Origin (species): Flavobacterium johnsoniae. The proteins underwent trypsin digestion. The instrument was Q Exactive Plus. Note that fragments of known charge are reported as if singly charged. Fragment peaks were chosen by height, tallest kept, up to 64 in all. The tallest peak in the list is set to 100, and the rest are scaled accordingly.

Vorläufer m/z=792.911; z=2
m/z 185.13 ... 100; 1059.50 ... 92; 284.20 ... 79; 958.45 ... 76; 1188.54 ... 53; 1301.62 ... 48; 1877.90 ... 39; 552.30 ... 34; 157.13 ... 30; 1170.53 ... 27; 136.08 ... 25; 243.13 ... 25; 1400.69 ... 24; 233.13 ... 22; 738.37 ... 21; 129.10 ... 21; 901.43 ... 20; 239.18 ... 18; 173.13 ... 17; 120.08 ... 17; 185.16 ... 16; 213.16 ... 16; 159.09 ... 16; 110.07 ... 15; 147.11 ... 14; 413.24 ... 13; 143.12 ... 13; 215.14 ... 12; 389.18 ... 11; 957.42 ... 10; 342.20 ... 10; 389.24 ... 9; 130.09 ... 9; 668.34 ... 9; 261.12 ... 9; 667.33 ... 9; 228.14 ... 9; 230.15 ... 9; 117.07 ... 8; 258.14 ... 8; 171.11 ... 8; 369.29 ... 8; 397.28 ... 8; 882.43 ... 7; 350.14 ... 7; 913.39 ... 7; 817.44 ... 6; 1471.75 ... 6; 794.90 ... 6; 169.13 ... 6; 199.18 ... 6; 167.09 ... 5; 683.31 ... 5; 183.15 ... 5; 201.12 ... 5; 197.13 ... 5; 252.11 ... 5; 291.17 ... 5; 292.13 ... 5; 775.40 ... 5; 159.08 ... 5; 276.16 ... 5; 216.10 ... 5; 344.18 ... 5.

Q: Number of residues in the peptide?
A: A total of 14 residues.

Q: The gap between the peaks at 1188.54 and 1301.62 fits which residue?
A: Difference 113.08, in line with leucine or isoleucine (L/I) (residue mass 113.08).

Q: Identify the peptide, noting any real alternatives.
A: IAVLETGYADYLEK
Reliability: confident, 99%

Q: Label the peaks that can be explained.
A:
129.10  y1-H2O
130.09  y1-NH3
136.08  imm(Y)
143.12  int. AV-CO
147.11  y1
157.13  a2
159.08  int. TG
171.11  int. AV
185.13  b2
185.16  int. VL-CO
213.16  int. VL
215.14  int. LE-CO
243.13  int. LE
258.14  y2-H2O
276.16  y2
284.20  b3
292.13  int. GYA
342.20  int. VLE
344.18  int. LET
350.14  int. YAD
369.29  a4
389.24  y3
397.28  b4
413.24  int. AVLE
552.30  y4
667.33  y5
738.37  y6
901.43  y7
958.45  y8
1059.50  y9
1170.53  y10-H2O
1188.54  y10
1301.62  y11
1400.69  y12

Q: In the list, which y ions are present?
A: y1, y2, y3, y4, y5, y6, y7, y8, y9, y10, y11 and y12.